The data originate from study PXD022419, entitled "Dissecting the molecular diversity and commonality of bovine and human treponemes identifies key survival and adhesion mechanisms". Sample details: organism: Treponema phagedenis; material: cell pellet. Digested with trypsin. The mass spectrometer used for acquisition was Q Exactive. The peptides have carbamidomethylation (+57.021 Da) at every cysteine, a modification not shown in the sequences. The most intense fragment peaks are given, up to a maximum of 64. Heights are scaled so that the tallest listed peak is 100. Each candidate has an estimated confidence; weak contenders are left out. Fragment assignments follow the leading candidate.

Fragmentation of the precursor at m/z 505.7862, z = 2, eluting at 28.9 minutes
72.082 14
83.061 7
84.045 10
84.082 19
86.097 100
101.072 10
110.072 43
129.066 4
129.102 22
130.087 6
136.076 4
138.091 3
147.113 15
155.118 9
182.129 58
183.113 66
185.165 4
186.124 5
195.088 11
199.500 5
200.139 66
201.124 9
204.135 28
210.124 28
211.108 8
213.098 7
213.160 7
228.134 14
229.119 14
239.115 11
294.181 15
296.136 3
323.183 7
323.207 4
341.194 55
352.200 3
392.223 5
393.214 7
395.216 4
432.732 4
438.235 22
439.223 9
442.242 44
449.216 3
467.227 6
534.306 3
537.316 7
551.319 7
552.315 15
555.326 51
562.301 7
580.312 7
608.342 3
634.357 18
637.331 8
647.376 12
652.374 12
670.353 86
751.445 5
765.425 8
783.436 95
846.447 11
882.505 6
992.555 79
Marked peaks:
m/z 147.11: y1+
m/z 204.14: y2+
m/z 341.19: y3+
m/z 442.24: y4+
m/z 555.33: y5+
m/z 670.35: y6+
m/z 783.44: y7+
m/z 392.22: y7++
m/z 882.51: y8+
m/z 228.13: b2+
m/z 432.73: b8++
m/z 129.10: y1-H2O+
m/z 130.09: y1-NH3+
m/z 186.12: y2-H2O+
m/z 323.18: y3-H2O+
m/z 537.32: y5-H2O+
m/z 765.43: y7-H2O+
m/z 210.12: b2-H2O+
m/z 211.11: b2-NH3+
m/z 323.21: b3-H2O+
m/z 438.24: b4-H2O+
m/z 439.22: b4-NH3+
m/z 551.32: b5-H2O+
m/z 395.22: b7-H2O++
m/z 846.45: b8-H2O+
m/z 101.07: a1+
m/z 200.14: a2+
m/z 185.17: int. VL-CO
m/z 195.09: int. HG
m/z 201.12: int. LD-CO
m/z 213.16: int. VL
m/z 229.12: int. LD
m/z 239.12: int. TH
m/z 296.14: int. THG
m/z 352.20: int. LTH
m/z 467.23: int. DLTH
m/z 72.08: Imm-V
m/z 84.05: Imm-Q-NH3
m/z 84.08: Imm-K-NH3
m/z 86.10: Imm-L/I
m/z 110.07: Imm-H
Shortlist: {"QVLDLTHGK": 0.99}
Modified residues: none
Monoisotopic mass: 1009.5556 Da
Matched intensity: 71%
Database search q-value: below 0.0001
Neutral mass: 1009.558 Da